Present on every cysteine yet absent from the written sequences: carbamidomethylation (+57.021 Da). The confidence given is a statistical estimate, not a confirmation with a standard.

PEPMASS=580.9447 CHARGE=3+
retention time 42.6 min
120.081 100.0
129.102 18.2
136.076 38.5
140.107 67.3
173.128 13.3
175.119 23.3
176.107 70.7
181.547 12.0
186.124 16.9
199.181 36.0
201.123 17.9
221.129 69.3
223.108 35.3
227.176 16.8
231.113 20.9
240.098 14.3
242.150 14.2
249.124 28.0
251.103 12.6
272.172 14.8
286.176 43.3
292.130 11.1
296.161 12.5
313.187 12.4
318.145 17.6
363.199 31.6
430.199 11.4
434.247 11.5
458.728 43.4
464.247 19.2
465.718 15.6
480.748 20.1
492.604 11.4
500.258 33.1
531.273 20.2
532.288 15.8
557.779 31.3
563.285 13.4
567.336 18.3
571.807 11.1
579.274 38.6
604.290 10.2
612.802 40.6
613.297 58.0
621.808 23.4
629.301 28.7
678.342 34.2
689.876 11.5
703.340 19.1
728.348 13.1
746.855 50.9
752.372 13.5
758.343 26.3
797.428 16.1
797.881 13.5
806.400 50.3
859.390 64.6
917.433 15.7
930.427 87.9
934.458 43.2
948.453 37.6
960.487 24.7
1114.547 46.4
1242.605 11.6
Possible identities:
1. FTSYQK[Propionyl]ATEEHSTR, 90%
PTMs: propionylation on K6
Chemical formula: C75H113N21O27
Monoisotopic mass: 1739.8115 Da
Error: +0.5 ppm
Bonds covered: 11 of 13
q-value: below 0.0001
Protein match: Bcl-2-associated transcription factor 1 (BCLAF1, Q9NYF8)
Species: Homo sapiens
Neutral mass: 1739.812 Da
Peak labels: 120.081 -> immonium F, 136.076 -> immonium Y, 175.119 -> y1, 221.129 -> a2, 223.108 -> int. SY-CO, 231.113 -> b2-H2O, 249.124 -> b2, 251.103 -> int. SY, 292.130 -> int. YQ, 313.187 -> int. QK[Propionyl], 318.145 -> b3-H2O, 363.199 -> y3, 430.199 -> y7²⁺, 465.718 -> y8²⁺, 500.258 -> y4, 557.779 -> y9²⁺, 563.285 -> int. SYQK[Propionyl], 612.802 -> y10-H2O²⁺, 613.297 -> y10-NH3²⁺, 621.808 -> y10²⁺, 629.301 -> y5, 703.340 -> y11²⁺, 746.855 -> y12²⁺, 758.343 -> y6, 859.390 -> y7, 930.427 -> y8, 1114.547 -> y9, 1242.605 -> y10

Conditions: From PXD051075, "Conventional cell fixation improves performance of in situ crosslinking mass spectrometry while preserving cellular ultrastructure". Species in the dataset: Escherichia coli and Homo sapiens. Recorded for this sample: strain: A549; material: cells; treatment: 4% formaldehyde fixation; dose: 1 mM labeling reagent; time: 30 min labeling; medium: Ham's F-12K with 10% FBS. Digestion protease: trypsin. Fragmentation: HCD; instrument: Orbitrap Eclipse.